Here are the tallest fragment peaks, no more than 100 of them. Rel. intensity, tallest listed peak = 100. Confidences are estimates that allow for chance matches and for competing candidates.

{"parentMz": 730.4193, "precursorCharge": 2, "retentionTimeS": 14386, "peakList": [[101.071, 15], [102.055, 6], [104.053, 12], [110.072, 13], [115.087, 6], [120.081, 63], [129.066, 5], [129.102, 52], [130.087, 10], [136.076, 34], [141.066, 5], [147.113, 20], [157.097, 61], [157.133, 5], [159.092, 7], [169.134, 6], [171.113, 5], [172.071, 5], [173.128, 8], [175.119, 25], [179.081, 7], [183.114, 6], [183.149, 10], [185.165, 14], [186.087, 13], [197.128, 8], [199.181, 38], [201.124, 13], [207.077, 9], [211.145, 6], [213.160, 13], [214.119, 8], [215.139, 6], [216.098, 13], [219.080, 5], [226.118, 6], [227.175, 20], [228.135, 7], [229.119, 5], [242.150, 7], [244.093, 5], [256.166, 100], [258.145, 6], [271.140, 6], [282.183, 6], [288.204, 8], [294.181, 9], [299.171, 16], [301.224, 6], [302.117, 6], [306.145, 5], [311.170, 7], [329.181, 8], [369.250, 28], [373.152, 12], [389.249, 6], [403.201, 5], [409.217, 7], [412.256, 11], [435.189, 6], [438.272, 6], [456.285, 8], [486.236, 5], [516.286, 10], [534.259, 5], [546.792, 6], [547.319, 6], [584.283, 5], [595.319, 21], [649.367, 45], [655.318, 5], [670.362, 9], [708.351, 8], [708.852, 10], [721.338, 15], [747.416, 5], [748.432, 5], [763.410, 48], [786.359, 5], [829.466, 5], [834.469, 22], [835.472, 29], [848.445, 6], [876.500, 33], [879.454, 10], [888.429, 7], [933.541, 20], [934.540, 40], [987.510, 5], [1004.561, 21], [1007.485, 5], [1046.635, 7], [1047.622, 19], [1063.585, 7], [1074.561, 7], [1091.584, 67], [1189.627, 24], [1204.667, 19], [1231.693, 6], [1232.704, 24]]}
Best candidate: (+43.01)-IVISQLNPYTLR (99%)
Modifications: carbamylation on the N-terminus | Elemental formula: C66H110N18O19 | Precursor mass error: +3.1 ppm | Intensity explained: 41% | Bond coverage: 10 of 11 | Observed mass: 1458.824 Da | Order taken from the database: P8-Y9
Ions assigned: {"imm Q": 101.071, "a1": 129.102, "imm Y": 136.076, "b1": 157.097, "y1": 175.119, "b2": 256.166, "y2": 288.204, "int ISQ-H2O": 311.170, "int ISQ": 329.181, "b3": 369.250, "y3": 389.249, "b4-H2O": 438.272, "b4": 456.285, "y5": 649.367, "y6": 763.410, "y7": 876.500, "y8": 1004.561, "y9-NH3": 1074.561, "y9": 1091.584, "y10": 1204.667}

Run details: Taxonomy: Homo sapiens. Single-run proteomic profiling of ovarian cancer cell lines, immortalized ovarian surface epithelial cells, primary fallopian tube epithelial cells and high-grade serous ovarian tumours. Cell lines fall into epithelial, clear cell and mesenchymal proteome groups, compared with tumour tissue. The peptides result from digestion with trypsin. Frag. method: HCD.